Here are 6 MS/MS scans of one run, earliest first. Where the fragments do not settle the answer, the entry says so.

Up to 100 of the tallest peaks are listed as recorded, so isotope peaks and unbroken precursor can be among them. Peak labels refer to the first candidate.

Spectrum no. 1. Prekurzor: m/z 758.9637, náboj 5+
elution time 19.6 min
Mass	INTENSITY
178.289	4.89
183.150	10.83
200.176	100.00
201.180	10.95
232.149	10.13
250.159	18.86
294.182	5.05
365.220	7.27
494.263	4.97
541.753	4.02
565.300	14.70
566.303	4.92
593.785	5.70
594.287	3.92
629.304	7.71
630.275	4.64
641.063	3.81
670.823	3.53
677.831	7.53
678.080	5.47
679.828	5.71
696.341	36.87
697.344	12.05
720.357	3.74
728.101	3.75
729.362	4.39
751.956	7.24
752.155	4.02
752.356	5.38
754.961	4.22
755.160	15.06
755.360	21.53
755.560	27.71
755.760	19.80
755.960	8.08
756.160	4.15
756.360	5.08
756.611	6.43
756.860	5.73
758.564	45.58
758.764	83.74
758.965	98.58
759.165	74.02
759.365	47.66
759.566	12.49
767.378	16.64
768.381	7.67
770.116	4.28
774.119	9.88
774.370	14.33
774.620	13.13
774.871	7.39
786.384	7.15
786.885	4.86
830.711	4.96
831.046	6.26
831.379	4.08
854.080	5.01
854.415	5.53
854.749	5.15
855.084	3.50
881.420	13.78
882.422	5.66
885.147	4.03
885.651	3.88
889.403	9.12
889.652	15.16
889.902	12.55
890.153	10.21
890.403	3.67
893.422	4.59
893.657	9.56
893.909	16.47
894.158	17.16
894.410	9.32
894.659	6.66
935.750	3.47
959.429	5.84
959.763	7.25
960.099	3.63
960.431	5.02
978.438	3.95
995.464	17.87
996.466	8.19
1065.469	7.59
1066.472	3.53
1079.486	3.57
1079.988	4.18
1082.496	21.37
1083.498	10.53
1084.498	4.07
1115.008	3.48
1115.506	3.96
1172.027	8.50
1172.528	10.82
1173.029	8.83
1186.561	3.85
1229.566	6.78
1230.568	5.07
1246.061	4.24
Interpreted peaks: 1186.56 b11, 755.16 p-H2O 5+, 755.36 p-NH3 5+, 758.76 p 5+, 755.56 p-NH3 5+ iso1, 755.76 p-NH3 5+ iso2, 755.96 p-NH3 5+ iso3, 758.97 p 5+ iso1, 759.17 p 5+ iso2, 759.37 p 5+ iso3
Sequences that fit: {"LSNVSQSQNDLMTRDTAEC[+57.0215]LAEVEFEVKGEAYR picked at isotope +1": 0.35}
Neutral mass: 3789.782 Da (M+1 peak)

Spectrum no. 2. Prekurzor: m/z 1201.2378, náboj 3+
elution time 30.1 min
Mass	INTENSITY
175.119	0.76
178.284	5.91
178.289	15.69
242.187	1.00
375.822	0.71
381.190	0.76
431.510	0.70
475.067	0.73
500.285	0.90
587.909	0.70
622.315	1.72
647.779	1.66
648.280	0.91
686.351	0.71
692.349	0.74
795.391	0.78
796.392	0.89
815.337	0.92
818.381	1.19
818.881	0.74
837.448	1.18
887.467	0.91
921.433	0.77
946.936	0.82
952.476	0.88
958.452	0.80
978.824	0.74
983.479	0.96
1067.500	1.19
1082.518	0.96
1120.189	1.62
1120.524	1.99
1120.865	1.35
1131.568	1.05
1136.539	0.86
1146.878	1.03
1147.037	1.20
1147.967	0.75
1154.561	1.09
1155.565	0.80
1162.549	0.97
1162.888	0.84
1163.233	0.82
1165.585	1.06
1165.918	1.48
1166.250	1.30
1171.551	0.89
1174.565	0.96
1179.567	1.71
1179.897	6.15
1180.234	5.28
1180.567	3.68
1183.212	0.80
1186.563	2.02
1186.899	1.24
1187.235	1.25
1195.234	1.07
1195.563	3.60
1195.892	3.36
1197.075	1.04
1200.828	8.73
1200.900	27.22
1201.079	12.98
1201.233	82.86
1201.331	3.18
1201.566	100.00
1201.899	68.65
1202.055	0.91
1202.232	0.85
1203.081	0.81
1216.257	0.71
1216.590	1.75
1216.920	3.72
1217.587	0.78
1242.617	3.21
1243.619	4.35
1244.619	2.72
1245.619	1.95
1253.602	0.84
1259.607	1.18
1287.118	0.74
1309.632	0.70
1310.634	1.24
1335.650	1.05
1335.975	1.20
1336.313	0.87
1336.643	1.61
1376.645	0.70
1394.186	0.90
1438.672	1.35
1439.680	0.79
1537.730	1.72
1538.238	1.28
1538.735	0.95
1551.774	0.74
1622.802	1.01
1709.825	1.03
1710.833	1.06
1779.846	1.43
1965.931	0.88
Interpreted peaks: 175.12 y1 +R, 837.45 y6, 952.48 y7 +D, 1067.50 y8 +D, 1309.63 y10 +EL, 1438.67 y11 +E, 1551.77 y12 +L, 1622.80 y13 +A, 1709.83 y14 +S, 1965.93 y17 +GQA, 983.48 y17 2+, 1287.12 y22 2+, 381.19 b3 +DKH, 815.34 b7, 647.78 b12 2+, 818.38 b15 2+ +VIE, 1179.57 p-CH4SO 3+, 1195.23 p-NH3 3+, 1200.90 p 3+, 648.28 b12 2+ iso1, 818.88 b15 2+ iso1, 1179.90 p-CH4SO 3+ iso1, 1180.23 p-CH4SO 3+ iso2, 1180.57 p-CH4SO 3+ iso3, 1195.56 p-NH3 3+ iso1, 1195.89 p-NH3 3+ iso2, 1201.23 p 3+ iso1, 1201.57 p 3+ iso2, 1201.90 p 3+ iso3, 1310.63 y10 iso1, 1439.68 y11 iso1, 1710.83 y14 iso1
Sequences that fit: {"DKHM[+15.9949]TADAAAHEVIEGQASALEELDDEYLKER picked at isotope +1": 0.70, "DKHM[+15.9949]TADAAAHEVIEGQ[+0.9840]ASALEELDDEYLKER": 0.20}
The 1 Da shift has two readings: isotope or deamidation.
Neutral mass: 3600.692 Da (M+1 peak)

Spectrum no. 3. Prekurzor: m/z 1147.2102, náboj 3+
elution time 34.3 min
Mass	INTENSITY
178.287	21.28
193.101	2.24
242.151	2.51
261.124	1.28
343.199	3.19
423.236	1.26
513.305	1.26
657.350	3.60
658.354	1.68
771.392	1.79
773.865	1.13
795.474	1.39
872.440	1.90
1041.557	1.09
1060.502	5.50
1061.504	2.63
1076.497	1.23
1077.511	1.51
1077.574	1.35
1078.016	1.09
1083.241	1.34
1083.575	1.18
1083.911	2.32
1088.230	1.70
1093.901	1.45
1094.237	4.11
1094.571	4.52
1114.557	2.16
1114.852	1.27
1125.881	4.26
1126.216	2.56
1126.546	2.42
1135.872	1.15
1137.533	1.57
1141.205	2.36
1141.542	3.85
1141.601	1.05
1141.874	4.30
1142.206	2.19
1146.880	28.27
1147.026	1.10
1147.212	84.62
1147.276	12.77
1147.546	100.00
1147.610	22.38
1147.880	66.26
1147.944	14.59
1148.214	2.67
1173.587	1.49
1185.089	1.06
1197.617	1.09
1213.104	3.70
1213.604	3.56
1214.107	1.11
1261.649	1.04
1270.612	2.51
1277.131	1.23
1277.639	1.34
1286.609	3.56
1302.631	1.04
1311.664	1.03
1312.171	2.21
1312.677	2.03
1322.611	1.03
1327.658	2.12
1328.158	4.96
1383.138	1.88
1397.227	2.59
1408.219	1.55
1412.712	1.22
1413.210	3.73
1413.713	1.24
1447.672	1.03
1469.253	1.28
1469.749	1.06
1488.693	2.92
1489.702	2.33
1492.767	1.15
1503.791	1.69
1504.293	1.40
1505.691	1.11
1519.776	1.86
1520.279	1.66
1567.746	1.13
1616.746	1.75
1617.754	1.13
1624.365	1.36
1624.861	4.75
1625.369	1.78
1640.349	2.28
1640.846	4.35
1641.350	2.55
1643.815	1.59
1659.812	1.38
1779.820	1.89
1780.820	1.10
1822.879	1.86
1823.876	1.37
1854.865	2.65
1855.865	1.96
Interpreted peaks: 423.24 y3 +FTR, 657.35 y5 +PH, 771.39 y6 +N, 872.44 y7 +T, 1060.50 y9 +GM, 1173.59 y10 +I, 1302.63 y11 +E, 1488.69 y13 +GE, 1616.75 y14 +Q, 1779.82 y15 +Y, 261.12 b2 +M[+15.9949]L, 1286.61 b12, 773.87 b14 2+ +PY, 1659.81 b15 +I, 1822.88 b16 +Y, 1383.14 b25-NH3 2+, 1141.21 p-NH3 3+, 1146.88 p 3+, 658.35 y5 iso1, 1061.50 y9 iso1, 1141.54 p-NH3 3+ iso1, 1141.87 p-NH3 3+ iso2, 1142.21 p-NH3 3+ iso3, 1147.21 p 3+ iso1, 1147.55 p 3+ iso2, 1147.88 p 3+ iso3, 1489.70 y13 iso1, 1617.75 y14 iso1, 1780.82 y15 iso1, 1823.88 b16 iso1
Sequences that fit: {"M[+15.9949]LAMVLHGMQGTPYIYQGEEIGMTNPHFTR picked at isotope +1": 0.70, "M[+15.9949]LAMVLHGMQGTPYIYQ[+0.9840]GEEIGMTNPHFTR": 0.15}
The 1 Da shift has two readings: isotope or deamidation.
Neutral mass: 3438.609 Da (M+1 peak)

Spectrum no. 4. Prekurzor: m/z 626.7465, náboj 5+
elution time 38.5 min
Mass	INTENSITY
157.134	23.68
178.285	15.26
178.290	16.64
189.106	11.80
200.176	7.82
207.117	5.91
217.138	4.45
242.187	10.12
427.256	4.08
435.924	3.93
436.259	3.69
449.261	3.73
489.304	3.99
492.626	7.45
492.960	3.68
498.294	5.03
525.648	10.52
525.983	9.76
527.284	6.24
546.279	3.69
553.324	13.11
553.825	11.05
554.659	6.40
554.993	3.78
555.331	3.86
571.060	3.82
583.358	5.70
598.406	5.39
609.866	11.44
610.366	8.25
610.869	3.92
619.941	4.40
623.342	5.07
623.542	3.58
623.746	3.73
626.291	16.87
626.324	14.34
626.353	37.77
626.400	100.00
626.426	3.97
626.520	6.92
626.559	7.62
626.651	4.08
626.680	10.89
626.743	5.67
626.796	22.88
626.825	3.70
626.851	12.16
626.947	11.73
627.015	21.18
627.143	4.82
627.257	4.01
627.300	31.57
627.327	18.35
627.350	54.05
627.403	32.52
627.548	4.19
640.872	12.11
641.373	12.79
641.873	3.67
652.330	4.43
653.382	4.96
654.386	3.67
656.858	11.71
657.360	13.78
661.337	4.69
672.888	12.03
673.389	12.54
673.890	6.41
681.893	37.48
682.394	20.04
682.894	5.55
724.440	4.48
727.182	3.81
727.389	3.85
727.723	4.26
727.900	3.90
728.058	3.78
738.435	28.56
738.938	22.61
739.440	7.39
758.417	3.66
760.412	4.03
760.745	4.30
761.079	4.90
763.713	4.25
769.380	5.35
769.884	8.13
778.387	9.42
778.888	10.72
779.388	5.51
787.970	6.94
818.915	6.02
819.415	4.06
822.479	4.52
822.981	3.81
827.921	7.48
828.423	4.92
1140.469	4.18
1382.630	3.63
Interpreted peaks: 661.34 y5, 760.41 y6 +V, 656.86 y11-H2O 2+, 657.36 y11-NH3 2+
Sequences that fit: {"GAGLVVTGTALSGEVKVGDSLWLTGVNKPM[+15.9949]R picked at isotope +1": 0.40}
Neutral mass: 3128.696 Da (M+1 peak)

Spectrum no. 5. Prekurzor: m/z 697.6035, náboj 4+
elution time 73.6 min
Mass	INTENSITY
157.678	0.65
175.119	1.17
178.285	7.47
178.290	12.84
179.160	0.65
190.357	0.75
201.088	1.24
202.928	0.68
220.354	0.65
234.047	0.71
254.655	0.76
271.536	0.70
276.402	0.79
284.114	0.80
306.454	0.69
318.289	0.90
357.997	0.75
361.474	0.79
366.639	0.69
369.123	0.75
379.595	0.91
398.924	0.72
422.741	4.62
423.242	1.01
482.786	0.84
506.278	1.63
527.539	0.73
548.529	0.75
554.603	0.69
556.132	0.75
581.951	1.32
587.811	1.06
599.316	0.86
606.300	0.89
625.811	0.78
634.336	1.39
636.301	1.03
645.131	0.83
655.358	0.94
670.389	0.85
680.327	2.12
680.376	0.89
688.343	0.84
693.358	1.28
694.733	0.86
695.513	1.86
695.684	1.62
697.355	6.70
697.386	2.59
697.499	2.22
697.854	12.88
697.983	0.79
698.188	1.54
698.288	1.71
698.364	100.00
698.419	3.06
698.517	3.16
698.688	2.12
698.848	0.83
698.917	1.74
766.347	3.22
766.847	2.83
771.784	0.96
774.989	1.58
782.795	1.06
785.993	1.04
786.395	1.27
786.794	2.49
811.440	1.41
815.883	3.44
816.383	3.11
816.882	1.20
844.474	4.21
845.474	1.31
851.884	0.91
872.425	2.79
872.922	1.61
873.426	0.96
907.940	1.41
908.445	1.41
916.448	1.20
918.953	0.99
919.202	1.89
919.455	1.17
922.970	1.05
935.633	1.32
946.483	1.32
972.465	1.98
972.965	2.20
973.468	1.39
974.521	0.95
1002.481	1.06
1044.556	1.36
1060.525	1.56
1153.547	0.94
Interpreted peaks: none made
Sequences that fit: no confident match
Neutral mass: 2786.385 Da

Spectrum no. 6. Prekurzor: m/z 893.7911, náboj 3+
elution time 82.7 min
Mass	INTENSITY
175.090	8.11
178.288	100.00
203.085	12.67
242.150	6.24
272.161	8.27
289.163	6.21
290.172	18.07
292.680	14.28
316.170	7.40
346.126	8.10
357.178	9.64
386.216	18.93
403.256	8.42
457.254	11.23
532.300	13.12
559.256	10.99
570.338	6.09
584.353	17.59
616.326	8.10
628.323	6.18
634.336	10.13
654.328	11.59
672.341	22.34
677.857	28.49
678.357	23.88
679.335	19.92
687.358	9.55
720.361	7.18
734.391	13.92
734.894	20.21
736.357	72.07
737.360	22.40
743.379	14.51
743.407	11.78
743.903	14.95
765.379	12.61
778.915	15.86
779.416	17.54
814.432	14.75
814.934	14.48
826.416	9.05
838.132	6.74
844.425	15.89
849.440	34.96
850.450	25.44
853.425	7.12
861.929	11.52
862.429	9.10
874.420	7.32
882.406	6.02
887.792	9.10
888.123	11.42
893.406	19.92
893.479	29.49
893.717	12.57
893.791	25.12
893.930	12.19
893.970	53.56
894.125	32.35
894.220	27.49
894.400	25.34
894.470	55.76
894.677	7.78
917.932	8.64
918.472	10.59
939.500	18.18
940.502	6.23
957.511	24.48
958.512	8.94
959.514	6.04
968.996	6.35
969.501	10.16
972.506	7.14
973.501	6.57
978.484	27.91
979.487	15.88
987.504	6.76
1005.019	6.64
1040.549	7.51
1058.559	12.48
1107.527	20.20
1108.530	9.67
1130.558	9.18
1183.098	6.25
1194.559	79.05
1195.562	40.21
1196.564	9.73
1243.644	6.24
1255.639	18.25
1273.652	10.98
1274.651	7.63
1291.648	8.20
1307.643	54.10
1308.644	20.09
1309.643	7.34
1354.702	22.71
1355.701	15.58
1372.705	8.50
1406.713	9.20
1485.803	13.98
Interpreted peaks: 290.17 y2 +E[+14.0157]K, 403.26 y3 +L, 532.30 y4 +E, 679.34 y5 +M[+15.9949], 736.36 y6 +G, 849.44 y7 +I, 978.48 y8 +E, 1107.53 y9 +E, 1194.56 y10 +S, 1307.64 y11 +I, 654.33 y11 2+, 1406.71 y12 +V, 861.93 y16 2+, 918.47 y17 2+ +L, 969.00 y18 2+ +T, 203.09 b2 +AM, 316.17 b3 +L, 559.26 b5 +QD, 672.34 b6 +I, 743.38 b7 +A, 844.43 b8 +T, 957.51 b9 +L, 1058.56 b10 +T, 1273.65 b13 +GGT, 1485.80 b15 +VI, 272.16 y2-H2O, 1130.56 y10-CH4SO, 1243.64 y11-CH4SO, 826.42 b8-H2O, 939.50 b9-H2O, 1040.55 b10-H2O, 1255.64 b13-H2O, 1354.70 b14-H2O, 175.09 a2, 887.79 p-H2O 3+, 893.79 p 3+, 242.15 internal LQ, 346.13 internal SEE, 357.18 internal LQD, 737.36 y6 iso1, 850.45 y7 iso1, 862.43 y16 2+ iso1, 888.12 p-H2O 3+ iso1, 894.13 p 3+ iso1, 940.50 b9-H2O iso1, 958.51 b9 iso1, 959.51 b9 iso2, 969.50 y18 2+ iso1, 979.49 y8 iso1, 1108.53 y9 iso1, 1195.56 y10 iso1, 1196.56 y10 iso2, 1274.65 b13 iso1, 1308.64 y11 iso1, 1309.64 y11 iso2, 1355.70 b14-H2O iso1
Sequences that fit: {"AMLQDIATLTGGTVISEEIGM[+15.9949]ELE[+14.0157]K": 0.90}
Elemental formula: C114H195N27O42S2
Precursor mass error: +4.5 ppm
Bonds covered: 19 of 24
Neutral mass: 2678.351 Da

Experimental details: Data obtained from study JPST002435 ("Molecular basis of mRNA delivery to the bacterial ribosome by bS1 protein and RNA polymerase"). Species sampled: Escherichia coli. The study examines how the 30S ribosomal subunit is recruited to mRNAs by ribosomal protein bS1 and RNA polymerase, combining cryo-EM, single-molecule fluorescence and whole-cell cross-linking mass spectrometry. These runs are peptide size-exclusion fractions of one cross-linked E. coli sample enriched by RNA polymerase (RpoB) pull-down, each injected once or twice. For digestion, trypsin was used. Precursors were fragmented using HCD; instrument: Orbitrap Fusion Lumos.